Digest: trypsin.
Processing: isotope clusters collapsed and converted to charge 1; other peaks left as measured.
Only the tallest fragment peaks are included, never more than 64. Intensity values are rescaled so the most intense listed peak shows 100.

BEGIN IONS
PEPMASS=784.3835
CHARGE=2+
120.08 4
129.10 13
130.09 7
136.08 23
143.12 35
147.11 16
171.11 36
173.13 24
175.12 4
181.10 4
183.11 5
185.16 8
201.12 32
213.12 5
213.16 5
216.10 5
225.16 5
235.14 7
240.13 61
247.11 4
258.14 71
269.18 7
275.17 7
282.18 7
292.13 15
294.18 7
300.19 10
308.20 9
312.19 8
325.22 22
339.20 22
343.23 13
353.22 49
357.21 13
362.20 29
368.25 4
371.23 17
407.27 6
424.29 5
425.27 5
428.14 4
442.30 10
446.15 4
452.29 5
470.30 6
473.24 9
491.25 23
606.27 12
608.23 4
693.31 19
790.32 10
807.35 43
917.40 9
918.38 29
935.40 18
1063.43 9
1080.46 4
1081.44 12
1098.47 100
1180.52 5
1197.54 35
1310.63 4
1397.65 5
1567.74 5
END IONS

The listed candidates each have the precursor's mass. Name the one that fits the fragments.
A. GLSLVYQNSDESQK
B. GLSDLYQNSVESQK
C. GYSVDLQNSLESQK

A, peptide GLSLVYQNSDESQK.

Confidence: firm, 99%
Peaks accounted for:
- 129.10: y1-H2O
- 130.09: y1-NH3
- 136.08: Imm-Y
- 143.12: a2
- 147.11: y1
- 171.11: b2
- 173.13: internal LS-CO
- 183.11: internal LS-H2O
- 185.16: internal LV-CO
- 201.12: internal LS
- 213.16: internal LV
- 216.10: internal SQ
- 240.13: b3-H2O
- 258.14: b3
- 275.17: y2
- 282.18: internal SLV-H2O
- 292.13: internal YQ
- 300.19: internal SLV
- 343.23: a4
- 353.22: b4-H2O
- 362.20: y3
- 371.23: b4
- 442.30: a5
- 446.15: internal NSDE
- 452.29: b5-H2O
- 470.30: b5
- 473.24: y4-H2O
- 491.25: y4
- 606.27: y5
- 693.31: y6
- 790.32: y7-NH3
- 807.35: y7
- 917.40: y8-H2O
- 918.38: y8-NH3
- 935.40: y8
- 1080.46: y9-H2O
- 1081.44: y9-NH3
- 1098.47: y9
- 1180.52: y10-NH3
- 1197.54: y10
- 1310.63: y11
- 1397.65: y12